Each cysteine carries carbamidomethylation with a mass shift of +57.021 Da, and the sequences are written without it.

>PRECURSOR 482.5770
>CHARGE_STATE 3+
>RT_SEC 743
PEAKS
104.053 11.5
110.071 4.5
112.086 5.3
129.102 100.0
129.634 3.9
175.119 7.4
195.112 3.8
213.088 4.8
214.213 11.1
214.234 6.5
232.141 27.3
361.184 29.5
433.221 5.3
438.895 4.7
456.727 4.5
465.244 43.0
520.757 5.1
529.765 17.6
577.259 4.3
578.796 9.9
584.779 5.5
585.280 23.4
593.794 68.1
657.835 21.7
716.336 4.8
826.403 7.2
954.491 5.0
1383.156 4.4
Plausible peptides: {"MKQEPVRTDEGR": "very high, 99%"}
Molecular formula: C58H100N20O21S
Calculated monoisotopic mass: 1444.7093 Da
Explained intensity: 57%
Backbone bonds with an ion: 8 of 11
Peaks accounted for:
* 593.794 = y10²⁺
* 465.244 = y8²⁺
* 361.184 = y3
* 232.141 = y2
* 585.280 = y10-NH3²⁺
* 529.765 = y9²⁺
* 104.053 = immonium M
* 175.119 = y1
* 112.086 = immonium R-NH3
* 520.757 = y9-H2O²⁺
* 716.336 = y6-NH3
* 438.895 = y11³⁺
* 456.727 = y8-NH3²⁺
* 577.259 = y5

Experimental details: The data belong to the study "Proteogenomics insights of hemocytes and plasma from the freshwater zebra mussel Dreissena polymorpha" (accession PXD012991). The sample is from Dreissena polymorpha. Proteins were cut into peptides with trypsin. Spectra were acquired on Q Exactive.